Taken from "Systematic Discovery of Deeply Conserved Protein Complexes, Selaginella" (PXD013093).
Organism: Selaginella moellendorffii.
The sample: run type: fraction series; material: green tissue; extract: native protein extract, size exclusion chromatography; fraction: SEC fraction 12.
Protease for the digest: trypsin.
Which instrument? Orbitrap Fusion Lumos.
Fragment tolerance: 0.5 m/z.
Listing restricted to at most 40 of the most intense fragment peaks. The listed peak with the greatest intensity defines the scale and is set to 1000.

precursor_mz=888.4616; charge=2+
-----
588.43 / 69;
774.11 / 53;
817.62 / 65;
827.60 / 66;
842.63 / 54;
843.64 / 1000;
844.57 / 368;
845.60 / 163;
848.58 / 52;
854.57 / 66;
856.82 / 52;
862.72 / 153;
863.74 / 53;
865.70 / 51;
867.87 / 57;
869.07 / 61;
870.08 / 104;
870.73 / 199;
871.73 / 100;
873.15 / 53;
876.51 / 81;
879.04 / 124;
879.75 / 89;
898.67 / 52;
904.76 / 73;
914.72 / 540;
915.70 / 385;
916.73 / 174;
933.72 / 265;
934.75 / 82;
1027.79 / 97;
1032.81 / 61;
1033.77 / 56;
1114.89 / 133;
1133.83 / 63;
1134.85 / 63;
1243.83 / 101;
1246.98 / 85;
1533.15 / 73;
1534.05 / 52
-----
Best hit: VNFTAESLAPSAGSSLPK - probable, 90%
Mods: none
Chemical formula: C78H126N20O27
Monoisotopic mass: 1774.9101 Da
Error: -0.8 ppm
Share of listed intensity explained: 63%
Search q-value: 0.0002
Protein match: Glycine cleavage system P protein (SELMODRAFT_153563, D8S913)
Precursor neutral mass: 1774.909 Da
Annotated peaks:
ion	m/z
y6	588.43
y9 +PSA	843.64
y10 +A	914.72
y11 +L	1027.79
y12 +S	1114.89
y13 +E	1243.83
b8	862.72
b9 +A	933.72
b16	1533.15
prec-H2O^2	879.75
y9 M+1	844.57
b8 M+1	863.74
y10 M+1	915.70
b9 M+1	934.75
b16 M+1	1534.05